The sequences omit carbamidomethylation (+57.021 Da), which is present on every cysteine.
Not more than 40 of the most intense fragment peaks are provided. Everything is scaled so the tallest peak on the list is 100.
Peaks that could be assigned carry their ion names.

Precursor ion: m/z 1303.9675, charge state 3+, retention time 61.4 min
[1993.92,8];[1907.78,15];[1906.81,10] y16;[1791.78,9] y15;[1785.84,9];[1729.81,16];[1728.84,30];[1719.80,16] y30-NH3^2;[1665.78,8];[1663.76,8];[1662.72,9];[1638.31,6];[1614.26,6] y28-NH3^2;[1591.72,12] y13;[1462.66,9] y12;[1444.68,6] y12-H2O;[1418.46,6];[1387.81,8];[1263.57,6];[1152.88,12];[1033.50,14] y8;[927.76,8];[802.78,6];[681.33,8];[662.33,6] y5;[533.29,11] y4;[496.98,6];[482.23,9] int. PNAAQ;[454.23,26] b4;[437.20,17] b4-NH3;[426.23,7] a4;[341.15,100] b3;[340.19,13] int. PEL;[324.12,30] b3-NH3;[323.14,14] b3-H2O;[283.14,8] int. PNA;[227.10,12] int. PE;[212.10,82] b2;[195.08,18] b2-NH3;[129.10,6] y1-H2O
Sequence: NPELPNAAQAQKEEQLKIDEAESLNDEELEEKEK as its M+1 isotope, 50%; alternatively NPELPN[Deamidated]AAQAQKEEQLKIDEAESLNDEELEEKEK, 15%; alternatively NPELPNAAQ[Deamidated]AQKEEQLKIDEAESLNDEELEEKEK, 5%; alternatively NPELPNAAQAQ[Deamidated]KEEQLKIDEAESLNDEELEEKEK, 5%

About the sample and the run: Sample species: Homo sapiens. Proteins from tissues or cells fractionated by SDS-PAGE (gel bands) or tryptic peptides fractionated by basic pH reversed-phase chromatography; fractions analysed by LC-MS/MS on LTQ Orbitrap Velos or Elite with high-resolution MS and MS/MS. The sample: clinical group: histologically normal; time: adult; material: testis; extract: basic reversed-phase peptide fractionation; method: basic reversed-phase fractionation, LTQ Orbitrap Elite; fraction: 17. The sample was digested using trypsin. MS2 fragmentation method: HCD.